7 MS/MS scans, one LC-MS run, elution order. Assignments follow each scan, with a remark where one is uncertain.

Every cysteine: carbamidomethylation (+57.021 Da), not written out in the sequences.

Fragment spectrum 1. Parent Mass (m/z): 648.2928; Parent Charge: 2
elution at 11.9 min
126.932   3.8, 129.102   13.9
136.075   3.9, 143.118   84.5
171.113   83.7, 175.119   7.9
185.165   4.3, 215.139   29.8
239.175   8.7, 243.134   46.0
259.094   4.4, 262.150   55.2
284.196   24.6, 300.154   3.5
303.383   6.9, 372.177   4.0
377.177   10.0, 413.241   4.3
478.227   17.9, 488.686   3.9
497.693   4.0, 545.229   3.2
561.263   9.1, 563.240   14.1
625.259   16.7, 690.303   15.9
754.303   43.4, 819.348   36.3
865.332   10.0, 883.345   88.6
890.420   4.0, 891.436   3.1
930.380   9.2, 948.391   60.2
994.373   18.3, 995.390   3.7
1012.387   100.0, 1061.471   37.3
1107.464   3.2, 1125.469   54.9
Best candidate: none found

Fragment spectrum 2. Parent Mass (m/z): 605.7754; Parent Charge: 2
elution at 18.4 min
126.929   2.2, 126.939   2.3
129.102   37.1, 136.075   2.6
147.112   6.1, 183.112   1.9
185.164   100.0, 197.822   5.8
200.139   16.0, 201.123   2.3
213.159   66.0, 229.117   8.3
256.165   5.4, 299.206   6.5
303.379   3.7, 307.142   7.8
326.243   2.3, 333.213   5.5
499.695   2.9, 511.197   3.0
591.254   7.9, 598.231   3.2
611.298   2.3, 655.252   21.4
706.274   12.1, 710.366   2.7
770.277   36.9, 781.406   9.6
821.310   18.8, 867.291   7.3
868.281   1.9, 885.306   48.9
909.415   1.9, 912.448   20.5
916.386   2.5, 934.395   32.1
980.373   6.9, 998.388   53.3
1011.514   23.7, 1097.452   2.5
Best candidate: no confident match
Several fragments fit a peptide of similar m/z: AKVMAVYDSVK (2+, m/z 605.83): 147.112 -> y1; 200.139 -> b2; 299.206 -> b3; 333.213 -> y3; 781.406 -> y7; 912.448 -> y8; 1011.514 -> y9

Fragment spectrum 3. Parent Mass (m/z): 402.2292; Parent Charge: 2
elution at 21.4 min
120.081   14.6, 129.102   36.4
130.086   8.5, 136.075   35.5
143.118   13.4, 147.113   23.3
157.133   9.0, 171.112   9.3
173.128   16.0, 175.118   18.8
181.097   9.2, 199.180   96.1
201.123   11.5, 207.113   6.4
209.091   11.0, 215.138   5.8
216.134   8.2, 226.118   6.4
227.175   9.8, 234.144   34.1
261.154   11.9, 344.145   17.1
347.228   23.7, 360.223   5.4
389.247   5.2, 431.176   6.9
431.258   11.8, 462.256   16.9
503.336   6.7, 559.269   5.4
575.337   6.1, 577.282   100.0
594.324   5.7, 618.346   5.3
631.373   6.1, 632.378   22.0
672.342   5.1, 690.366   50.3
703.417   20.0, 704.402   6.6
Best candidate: unknown

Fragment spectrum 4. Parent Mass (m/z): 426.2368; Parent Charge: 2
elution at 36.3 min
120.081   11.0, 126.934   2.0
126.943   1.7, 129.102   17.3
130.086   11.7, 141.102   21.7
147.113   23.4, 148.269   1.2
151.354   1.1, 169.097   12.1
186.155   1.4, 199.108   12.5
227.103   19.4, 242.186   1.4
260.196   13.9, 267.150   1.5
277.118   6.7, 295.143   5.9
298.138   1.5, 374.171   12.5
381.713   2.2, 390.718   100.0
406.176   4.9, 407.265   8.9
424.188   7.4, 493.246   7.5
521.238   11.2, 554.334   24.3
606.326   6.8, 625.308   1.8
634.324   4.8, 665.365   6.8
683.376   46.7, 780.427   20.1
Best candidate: APEFFLK [high]
Mods: none; Chemical formula: C43H62N8O10; Precursor mass error: +0.2 ppm; Share of listed intensity explained: 95%; Bonds covered: 6 of 6; From protein: Uncharacterized protein (AWC38_SpisGene16623, A0A2B4RR00); Order taken from the database: none
Ions assigned: 147.113 -> y1; 260.196 -> y2; 407.265 -> y3; 554.334 -> y4; 683.376 -> y5; 780.427 -> y6; 390.718 -> y6++; 169.097 -> b2; 298.138 -> b3; 129.102 -> y1-H2O; 130.086 -> y1-NH3; 242.186 -> y2-H2O; 665.365 -> y5-H2O; 381.713 -> y6-H2O++; 141.102 -> a2; 199.108 -> internal PE-CO; 227.103 -> internal PE; 267.150 -> internal FF-CO; 277.118 -> internal EF; 295.143 -> internal FF; 374.171 -> internal PEF; 406.176 -> internal EFF-H2O; 424.188 -> internal EFF; 521.238 -> internal PEFF; 634.324 -> internal PEFFL; 120.081 -> imm(F)

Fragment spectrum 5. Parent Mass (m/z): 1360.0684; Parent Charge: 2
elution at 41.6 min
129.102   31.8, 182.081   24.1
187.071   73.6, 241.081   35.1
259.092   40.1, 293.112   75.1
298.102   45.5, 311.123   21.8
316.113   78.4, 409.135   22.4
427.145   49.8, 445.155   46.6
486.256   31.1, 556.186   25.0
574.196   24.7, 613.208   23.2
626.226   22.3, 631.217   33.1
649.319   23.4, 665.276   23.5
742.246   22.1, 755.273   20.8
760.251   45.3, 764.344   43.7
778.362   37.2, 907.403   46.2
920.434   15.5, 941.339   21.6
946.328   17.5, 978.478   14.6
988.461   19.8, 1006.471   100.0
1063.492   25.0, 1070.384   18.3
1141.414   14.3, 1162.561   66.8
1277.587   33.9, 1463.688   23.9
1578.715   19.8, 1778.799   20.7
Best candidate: no reliable match

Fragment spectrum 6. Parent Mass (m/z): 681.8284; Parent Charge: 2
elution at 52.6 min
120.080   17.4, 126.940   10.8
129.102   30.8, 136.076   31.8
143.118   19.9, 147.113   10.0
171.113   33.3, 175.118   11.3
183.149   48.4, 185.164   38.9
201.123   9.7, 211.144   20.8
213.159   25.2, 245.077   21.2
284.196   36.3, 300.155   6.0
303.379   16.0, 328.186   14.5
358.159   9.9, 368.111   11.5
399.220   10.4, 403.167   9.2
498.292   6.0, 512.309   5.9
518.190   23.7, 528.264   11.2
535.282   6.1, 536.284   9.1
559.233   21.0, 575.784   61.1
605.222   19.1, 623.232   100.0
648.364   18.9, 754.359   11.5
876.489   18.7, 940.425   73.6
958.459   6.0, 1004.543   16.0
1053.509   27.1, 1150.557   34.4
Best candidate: unknown

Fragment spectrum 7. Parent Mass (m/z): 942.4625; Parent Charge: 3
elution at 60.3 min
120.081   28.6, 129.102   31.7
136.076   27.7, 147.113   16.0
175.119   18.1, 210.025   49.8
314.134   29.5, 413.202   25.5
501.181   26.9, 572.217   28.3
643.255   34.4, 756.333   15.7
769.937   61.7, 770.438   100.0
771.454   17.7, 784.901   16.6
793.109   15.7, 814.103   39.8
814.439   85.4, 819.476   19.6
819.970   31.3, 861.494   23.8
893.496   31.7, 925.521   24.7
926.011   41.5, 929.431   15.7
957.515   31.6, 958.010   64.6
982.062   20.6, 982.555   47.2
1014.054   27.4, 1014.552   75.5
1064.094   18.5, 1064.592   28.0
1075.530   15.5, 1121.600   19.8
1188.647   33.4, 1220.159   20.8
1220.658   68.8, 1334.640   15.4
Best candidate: none found

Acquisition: The biological material was derived from Stylophora pistillata. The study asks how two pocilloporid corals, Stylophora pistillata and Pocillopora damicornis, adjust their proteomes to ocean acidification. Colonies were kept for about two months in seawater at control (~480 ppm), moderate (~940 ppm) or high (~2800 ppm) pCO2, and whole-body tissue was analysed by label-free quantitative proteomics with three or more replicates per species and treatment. Conditions of this sample: material: whole body tissue; treatment: seawater pCO2 ~940 ppm; time: 62 days; medium: seawater at 28 C; method: Q Exactive HF, label-free. Proteolysis: trypsin. Acquired with HCD fragmentation.